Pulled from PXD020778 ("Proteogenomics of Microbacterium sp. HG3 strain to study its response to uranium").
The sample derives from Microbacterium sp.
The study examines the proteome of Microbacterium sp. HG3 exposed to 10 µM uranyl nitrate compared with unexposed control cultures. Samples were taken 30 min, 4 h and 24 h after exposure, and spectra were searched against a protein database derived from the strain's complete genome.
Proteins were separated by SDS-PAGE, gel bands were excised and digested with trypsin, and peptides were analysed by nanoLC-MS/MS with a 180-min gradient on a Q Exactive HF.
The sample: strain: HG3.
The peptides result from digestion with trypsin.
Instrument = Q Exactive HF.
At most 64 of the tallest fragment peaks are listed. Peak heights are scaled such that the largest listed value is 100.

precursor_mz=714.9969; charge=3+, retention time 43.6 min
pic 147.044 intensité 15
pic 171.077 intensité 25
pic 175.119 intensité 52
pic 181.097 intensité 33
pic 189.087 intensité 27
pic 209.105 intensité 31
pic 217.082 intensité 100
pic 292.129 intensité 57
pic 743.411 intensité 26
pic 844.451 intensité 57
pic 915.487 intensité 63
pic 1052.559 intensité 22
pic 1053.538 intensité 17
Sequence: TDYQAYYDAHATAESPAIR (90%)
Modifications: none; Elemental formula: C94H135N25O33; Explained intensity: 79%; Cleavages seen: 5 of 18; Observed mass: 2141.969 Da
Labelled peaks:
mz,ion
175.119,y1
743.411,y7
844.451,y8
915.487,y9
217.082,b2
189.087,a2
209.105,int(AH)
292.129,int(YQ)